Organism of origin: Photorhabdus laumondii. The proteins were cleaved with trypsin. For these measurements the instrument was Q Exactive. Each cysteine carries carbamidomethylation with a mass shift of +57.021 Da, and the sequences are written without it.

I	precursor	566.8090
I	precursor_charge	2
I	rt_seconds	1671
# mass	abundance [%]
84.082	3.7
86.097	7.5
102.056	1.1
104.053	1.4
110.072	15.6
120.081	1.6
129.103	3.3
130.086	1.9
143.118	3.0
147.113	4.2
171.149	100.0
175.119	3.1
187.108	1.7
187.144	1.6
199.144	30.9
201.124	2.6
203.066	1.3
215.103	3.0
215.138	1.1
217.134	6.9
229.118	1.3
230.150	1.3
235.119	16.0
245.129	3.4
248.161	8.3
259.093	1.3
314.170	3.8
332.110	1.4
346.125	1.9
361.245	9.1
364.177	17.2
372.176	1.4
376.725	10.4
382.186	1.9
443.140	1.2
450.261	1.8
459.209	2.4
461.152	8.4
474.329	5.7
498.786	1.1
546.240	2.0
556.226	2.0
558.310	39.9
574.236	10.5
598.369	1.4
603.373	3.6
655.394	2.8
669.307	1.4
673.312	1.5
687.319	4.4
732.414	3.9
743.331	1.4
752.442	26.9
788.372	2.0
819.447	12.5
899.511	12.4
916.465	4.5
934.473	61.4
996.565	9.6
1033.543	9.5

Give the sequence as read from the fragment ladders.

The precursor ion at m/z 566.8090 carries charge 2+, so its neutral mass is 1131.603 Da.

y series from the C-terminal end, starting value H2O + H+ (19.018):
y1 147.113: +128.095 = K
y2 248.161: +101.048 = T
y3 361.245: +113.084 = L/I
y4 474.329: +113.084 = L/I
y5 603.373: +129.044 = E
y6 732.414: +129.041 = E
y7 819.447: +87.033 = S
y8 934.473: +115.026 = D
y9 1033.543: +99.070 = V
From: last y ion; to: whole peptide (MH+); difference: 99.07 = V

Reading the b ions from the N-terminus, with a proton (1.007) as the start:
b2 199.144: +198.137 = a mass that would fit V + V
b3 314.170: +115.026 = D

With a calculated mass of 1131.602 Da, VVDSEELLTK is the matched peptide. Caveat: nothing in these steps tells L from I.

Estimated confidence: 0.99
Fragment ions: y1 147.113; y2 248.161; y3 361.245; y4 474.329; y5 603.373; y6 732.414; y7 819.447; y8 934.473; y9 1033.543; b2 199.144; b3 314.170; y1-H2O 129.103; y1-NH3 130.086; y2-H2O 230.150; y8-H2O 916.465; a2 171.149; int. VD-CO 187.108; int. LT-CO 187.144; int. DS 203.066; int. VD 215.103; int. LT 215.138; int. EE 259.093; int. DSE 332.110; int. SEE 346.125; int. EEL 372.176; int. SEEL 459.209; int. DSEE 461.152; Imm-K-NH3 84.082; Imm-L/I 86.097; Imm-E 102.056
Probably mixed in: HPFPGPGLGVR/2 at m/z 567.32, with y1 175.119; b2 235.119; b3 382.186; y6 598.369; y7 655.394; y8 752.442; y9 899.511; y10 996.565